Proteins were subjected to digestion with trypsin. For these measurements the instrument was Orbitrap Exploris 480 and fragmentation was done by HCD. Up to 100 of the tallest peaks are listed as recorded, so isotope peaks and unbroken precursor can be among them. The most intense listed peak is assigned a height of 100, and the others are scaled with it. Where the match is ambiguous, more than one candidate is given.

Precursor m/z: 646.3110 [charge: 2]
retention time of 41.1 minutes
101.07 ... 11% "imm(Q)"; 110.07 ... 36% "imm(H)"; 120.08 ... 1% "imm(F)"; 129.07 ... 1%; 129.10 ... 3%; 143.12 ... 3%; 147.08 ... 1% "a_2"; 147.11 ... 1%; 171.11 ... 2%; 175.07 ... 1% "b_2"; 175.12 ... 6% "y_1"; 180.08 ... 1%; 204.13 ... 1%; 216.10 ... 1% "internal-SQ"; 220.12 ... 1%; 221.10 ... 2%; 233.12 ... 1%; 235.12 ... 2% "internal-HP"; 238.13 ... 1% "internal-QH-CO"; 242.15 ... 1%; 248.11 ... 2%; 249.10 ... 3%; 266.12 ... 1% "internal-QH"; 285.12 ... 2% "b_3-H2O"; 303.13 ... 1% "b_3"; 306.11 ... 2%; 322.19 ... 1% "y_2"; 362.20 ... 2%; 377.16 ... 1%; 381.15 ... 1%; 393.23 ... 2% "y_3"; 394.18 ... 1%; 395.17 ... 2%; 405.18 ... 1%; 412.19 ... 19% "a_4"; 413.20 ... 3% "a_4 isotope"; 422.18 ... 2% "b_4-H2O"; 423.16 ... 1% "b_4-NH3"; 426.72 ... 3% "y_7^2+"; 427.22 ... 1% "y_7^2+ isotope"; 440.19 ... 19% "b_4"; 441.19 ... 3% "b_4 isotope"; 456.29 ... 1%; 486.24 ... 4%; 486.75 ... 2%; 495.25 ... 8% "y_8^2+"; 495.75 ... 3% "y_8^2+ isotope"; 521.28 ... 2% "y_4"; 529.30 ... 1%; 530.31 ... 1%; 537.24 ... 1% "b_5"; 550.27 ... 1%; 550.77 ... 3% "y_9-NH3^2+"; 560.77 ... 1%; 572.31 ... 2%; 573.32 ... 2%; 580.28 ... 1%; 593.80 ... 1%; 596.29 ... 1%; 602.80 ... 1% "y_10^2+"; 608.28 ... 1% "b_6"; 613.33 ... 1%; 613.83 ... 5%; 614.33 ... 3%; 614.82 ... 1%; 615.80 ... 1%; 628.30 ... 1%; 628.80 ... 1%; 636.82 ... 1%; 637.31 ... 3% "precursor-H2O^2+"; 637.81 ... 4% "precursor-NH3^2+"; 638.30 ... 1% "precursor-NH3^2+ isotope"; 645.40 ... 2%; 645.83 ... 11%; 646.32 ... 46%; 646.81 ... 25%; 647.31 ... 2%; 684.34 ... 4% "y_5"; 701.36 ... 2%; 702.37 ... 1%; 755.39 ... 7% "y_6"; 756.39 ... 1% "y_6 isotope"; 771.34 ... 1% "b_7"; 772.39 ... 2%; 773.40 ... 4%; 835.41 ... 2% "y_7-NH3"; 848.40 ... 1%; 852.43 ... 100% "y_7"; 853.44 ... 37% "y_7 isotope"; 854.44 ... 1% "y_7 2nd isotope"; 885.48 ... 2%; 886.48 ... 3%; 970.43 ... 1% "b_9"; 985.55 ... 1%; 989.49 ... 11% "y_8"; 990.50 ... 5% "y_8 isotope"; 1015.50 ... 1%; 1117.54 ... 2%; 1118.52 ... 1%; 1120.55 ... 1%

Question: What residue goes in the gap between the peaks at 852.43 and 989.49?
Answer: The gap is 137.06, which matches histidine (H), residue mass 137.06.

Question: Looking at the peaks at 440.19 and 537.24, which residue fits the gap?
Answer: The separation is 97.05, consistent with proline (P) at residue mass 97.05.

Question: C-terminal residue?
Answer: R = arginine.

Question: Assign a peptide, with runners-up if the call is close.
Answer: SSQHPAYQAFR
Assignment confidence: 0.99
Probable co-eluting peptide: GTM[Oxidation]VLAEPDGRK (2+, m/z 645.33): y_1 147.11, b_3 306.11, b_4 405.18, y_5 572.31, y_6 701.36, y_7 772.39, y_8 885.48